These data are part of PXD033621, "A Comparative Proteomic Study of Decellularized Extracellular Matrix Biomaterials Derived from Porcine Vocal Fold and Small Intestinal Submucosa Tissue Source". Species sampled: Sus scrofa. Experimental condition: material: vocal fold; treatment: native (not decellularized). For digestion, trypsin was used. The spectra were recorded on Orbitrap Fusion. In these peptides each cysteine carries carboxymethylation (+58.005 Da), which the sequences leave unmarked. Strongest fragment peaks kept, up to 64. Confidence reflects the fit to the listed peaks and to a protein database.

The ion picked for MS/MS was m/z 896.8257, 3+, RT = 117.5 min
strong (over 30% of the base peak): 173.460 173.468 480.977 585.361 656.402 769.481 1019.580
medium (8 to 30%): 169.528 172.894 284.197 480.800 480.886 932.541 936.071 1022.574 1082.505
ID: GILFSQPLQITNTQQSYIAPVELK (probable, 90%)
PTMs: none
Monoisotopic mass: 2687.4534 Da
Precursor mass error: +0.7 ppm
Bond coverage: 6 of 23
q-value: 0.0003
Neutral mass: 2687.455 Da
Order not fixed by the main ion series: G1-L3, F4-Q15, P20-K24
Ion assignments:
- 284.197: b3
- 585.361: y5
- 656.402: y6
- 769.481: y7
- 932.541: y8
- 1019.580: y9